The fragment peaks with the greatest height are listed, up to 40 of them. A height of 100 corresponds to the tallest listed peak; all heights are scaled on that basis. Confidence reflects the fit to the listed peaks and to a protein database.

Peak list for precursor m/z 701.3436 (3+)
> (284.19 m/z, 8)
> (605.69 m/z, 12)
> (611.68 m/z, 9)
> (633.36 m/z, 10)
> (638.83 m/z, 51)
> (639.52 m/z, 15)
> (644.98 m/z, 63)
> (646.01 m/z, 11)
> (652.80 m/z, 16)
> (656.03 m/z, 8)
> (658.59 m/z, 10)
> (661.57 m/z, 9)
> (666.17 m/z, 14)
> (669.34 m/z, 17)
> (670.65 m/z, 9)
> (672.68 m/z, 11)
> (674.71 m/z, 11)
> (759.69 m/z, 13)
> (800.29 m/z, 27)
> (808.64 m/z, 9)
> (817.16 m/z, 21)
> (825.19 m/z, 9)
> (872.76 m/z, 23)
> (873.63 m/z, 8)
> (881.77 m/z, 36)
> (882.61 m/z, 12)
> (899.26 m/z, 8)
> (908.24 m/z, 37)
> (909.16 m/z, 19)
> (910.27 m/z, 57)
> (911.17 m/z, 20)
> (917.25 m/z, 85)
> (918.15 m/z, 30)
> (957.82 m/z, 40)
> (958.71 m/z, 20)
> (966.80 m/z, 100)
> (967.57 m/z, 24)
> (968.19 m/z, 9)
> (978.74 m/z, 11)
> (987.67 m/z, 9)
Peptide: AVVAEDNNIKENDYKDHK (prob. 90%)
Modified residues: none | Molecular formula: C89H140N26O33 | Calculated mass: 2101.0076 Da | Intensity explained: 45% | Backbone bonds with an ion: 7 of 17 | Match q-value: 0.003 | Protein match: Isoform 3 of E3 SUMO-protein ligase ZNF451 (ZNF451, Q9Y4E5-4) | Residues: 491-508 | Protein's organism: Homo sapiens
Marked peaks:
mz,ion
284.19,y2+
759.69,y12++
817.16,y13++
881.77,y14++
917.25,y15++
966.80,y16++
910.27,b16++
978.74,b17++
652.80,b17+++
644.98,y16+++ or y10++

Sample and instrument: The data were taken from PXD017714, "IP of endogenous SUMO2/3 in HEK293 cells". Species: Homo sapiens. Experimental condition: strain: HEK293 Flp-In T-REx; material: cells; genotype: tetracycline-inducible BirA*-glucocorticoid receptor (wild type GR); treatment: vehicle (ethanol); time: 2 h; temperature: heat shock 43 °C; extract: SUMO2/3 immunoprecipitation. The sample was digested using trypsin. These are CID spectra acquired on LTQ Orbitrap Elite. Expect fragment mass errors of up to 0.5 m/z.